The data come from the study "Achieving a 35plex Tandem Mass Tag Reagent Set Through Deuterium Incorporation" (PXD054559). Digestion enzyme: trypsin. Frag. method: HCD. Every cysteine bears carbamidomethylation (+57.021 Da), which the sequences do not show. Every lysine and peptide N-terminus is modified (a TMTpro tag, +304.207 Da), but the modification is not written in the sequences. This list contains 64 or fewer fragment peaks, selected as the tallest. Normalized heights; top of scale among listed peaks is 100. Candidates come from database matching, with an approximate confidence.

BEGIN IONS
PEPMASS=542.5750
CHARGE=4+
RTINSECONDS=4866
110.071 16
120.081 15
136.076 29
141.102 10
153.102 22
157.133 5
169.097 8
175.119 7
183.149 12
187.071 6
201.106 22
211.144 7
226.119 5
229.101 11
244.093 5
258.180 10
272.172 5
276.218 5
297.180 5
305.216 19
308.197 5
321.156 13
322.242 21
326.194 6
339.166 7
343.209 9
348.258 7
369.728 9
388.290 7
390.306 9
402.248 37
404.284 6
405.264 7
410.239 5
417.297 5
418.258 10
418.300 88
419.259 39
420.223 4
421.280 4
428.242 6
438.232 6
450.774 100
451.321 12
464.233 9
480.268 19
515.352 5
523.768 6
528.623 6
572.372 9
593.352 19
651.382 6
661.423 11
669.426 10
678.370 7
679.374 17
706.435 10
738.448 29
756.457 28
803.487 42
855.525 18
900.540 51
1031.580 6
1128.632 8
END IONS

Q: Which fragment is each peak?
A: y1 +R = 175.119, y2 +P = 272.172, y3 +A = 343.209, y4 +H = 480.268, y5 +I = 593.352, y5²⁺ = 297.180, y6 +I = 706.435, y7 +P = 803.487, y7²⁺ = 402.248, y8 +P = 900.540, y8²⁺ = 450.774, y9 +M = 1031.580, y10 +P = 1128.632, b1 +L = 418.300, b2 +P = 515.352, b4 +PG = 669.426, b5 +S = 756.457, b6 +V = 855.525, b5-H2O = 738.448, a1 = 390.306, int AP-CO = 141.102, int AP = 169.097, int PI-CO = 183.149, int PM-CO = 201.106, int PI = 211.144, int PM = 229.101, int PPI = 308.197, int PPGS = 339.166, int PPII = 421.280, int PPGSV = 438.232, immonium H = 110.071, intact tag = 305.216

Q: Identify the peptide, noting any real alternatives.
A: LPPGSVIAPMPPIIHAPR
Probability correct: 99%

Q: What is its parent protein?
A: Splicing factor 3A subunit 1 (SF3A1, Q15459), residues 608 to 625.

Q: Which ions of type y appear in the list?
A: y1, y2, y3, y4, y5, y6, y7, y8, y9 and y10.